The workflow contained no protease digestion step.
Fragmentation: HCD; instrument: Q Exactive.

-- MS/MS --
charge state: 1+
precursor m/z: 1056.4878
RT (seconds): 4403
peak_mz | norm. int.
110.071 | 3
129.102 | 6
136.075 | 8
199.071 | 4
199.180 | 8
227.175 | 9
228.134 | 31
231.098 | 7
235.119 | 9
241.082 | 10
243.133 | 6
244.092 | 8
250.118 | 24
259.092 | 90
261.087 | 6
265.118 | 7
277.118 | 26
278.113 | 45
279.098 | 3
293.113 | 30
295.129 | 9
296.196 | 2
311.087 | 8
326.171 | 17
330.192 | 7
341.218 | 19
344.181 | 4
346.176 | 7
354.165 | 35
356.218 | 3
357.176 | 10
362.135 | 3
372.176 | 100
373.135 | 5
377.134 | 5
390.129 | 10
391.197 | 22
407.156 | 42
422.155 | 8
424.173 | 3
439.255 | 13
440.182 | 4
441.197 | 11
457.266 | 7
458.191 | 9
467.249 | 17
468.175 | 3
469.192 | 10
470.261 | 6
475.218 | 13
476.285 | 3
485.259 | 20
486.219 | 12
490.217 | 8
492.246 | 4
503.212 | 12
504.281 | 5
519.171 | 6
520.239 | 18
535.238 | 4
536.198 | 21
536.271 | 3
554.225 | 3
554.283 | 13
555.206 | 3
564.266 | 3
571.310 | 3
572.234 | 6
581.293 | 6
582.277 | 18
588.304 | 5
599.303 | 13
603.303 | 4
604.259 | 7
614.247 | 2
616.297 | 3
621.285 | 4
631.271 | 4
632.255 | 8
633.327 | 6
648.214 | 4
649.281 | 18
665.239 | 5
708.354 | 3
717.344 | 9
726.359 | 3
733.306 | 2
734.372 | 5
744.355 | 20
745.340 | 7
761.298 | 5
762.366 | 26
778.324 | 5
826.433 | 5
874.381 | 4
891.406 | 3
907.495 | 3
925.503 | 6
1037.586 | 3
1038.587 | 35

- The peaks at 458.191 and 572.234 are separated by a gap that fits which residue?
  A difference of 114.043 is observed; it matches asparagine (N), residue mass 114.043.

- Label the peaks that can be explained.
  295.129 -> y2 | 458.191 -> y3 | 572.234 -> y4 | 259.092 -> b2 | 372.176 -> b3 | 485.259 -> b4 | 599.303 -> b5 | 762.366 -> b6 | 891.406 -> b7 | 277.118 -> y2-H2O | 440.182 -> y3-H2O | 554.225 -> y4-H2O | 555.206 -> y4-NH3 | 467.249 -> b4-H2O | 581.293 -> b5-H2O | 582.277 -> b5-NH3 | 744.355 -> b6-H2O | 745.340 -> b6-NH3 | 874.381 -> b7-NH3 | 231.098 -> a2 | 344.181 -> a3 | 457.266 -> a4 | 571.310 -> a5 | 734.372 -> a6 | 341.218 -> internal IIN | 356.218 -> internal EII | 391.197 -> internal INY | 407.156 -> internal NYE | 470.261 -> internal EIIN | 504.281 -> internal IINY | 520.239 -> internal INYE | 136.075 -> immonium Y

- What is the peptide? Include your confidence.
  EEIINYEF - 0.99

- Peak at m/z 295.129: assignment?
  m/z 295.129 = y2; the last 2 residues (EF), charge 1+.

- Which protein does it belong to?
  Signal peptide peptidase (HM13, Q8TCT9), residues 151 to 158.

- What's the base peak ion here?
  That peak, m/z 372.176, is b3: the first 3 residues (EEI), charge 1+.